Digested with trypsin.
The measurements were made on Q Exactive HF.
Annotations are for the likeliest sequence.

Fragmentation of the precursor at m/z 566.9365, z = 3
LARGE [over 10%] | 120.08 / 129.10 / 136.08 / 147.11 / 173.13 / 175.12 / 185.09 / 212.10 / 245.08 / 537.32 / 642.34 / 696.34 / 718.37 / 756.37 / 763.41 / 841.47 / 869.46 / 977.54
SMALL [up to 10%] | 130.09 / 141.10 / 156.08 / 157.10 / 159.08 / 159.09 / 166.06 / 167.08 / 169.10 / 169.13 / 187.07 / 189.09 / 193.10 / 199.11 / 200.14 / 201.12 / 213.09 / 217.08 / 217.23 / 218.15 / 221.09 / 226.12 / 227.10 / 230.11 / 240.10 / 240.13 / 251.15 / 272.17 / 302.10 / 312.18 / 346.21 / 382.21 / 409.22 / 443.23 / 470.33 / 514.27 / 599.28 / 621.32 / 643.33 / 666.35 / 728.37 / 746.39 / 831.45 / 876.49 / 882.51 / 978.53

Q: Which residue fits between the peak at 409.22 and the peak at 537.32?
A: Gap 128.10: lysine (K), residue mass 128.09.

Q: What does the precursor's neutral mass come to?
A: 1697.788 Da, from (m/z − 1.00728) × 3.

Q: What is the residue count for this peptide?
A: It contains 14 residues.

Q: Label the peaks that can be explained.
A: {"y1 +R": 175.12, "y3 +YA": 409.22, "y4 +K": 537.32, "y5 +E": 666.35, "y6 +P": 763.41, "y6(2+)": 382.21, "y7 +I": 876.49, "y8 +T": 977.54, "b2 +YG": 221.09, "y6-NH3": 746.39, "a2": 193.10, "int GED": 302.10, "immonium Y": 136.08}

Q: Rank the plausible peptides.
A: YGEDEQTIPEKYAR (0.99)

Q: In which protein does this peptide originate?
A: Tripeptidyl-peptidase sed2 (sed2, Q70J59, Aspergillus fumigatus), residues 356 to 369 (shared; other genes: 5).

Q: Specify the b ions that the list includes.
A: b2.

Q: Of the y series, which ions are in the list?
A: y1, y3, y4, y5, y6, y7 and y8.

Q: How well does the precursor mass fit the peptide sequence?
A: The theoretical value, m/z 566.9372, yields a relative error of -1.2 ppm.